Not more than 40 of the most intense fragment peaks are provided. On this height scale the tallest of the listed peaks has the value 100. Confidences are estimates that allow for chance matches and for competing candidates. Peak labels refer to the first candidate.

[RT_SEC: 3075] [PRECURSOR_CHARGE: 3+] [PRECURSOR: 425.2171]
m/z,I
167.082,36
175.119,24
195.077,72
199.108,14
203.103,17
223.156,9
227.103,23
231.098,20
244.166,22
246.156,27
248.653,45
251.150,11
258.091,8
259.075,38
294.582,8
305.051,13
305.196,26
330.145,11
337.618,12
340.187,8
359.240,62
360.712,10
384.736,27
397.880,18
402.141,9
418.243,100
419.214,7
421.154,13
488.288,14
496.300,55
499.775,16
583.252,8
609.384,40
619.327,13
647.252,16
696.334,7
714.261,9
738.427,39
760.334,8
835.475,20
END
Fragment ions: y1 = 175.119 | y2 = 246.156 | y3 = 359.240 | y4 = 496.300 | y4^2+ = 248.653 | y5 = 609.384 | y5^2+ = 305.196 | y6 = 738.427 | y7 = 835.475 | y7^2+ = 418.243 | y8^2+ = 499.775 | y6-H2O^2+ = 360.712 | b2-H2O = 258.091 | b2-NH3 = 259.075 | b3-H2O = 421.154 | b5-H2O = 647.252 | b6-H2O = 760.334 | prec-H2O^3+ = 419.214 | int(PE-CO) = 199.108 | int(LH-CO) = 223.156 | int(PE) = 227.103 | int(LH) = 251.150 | int(PEL) = 340.187
Proposed sequence: QM(ox)YPELHIAR
Confidence: very high
Modified residues: oxidation on M2
Molecular formula: C56H88N16O16S
Theoretical neutral mass: 1272.6285 Da
Share of listed intensity explained: 66%
Bonds covered: 8 of 9
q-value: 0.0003

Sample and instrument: The biological source of the sample is Mus musculus. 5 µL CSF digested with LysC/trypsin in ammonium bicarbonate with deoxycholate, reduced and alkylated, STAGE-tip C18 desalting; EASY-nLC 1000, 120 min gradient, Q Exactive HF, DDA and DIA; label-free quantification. Recorded for this sample: material: cerebrospinal fluid. The digest was prepared with trypsin. Peptides were fragmented with HCD and the spectra were recorded on Q Exactive HF.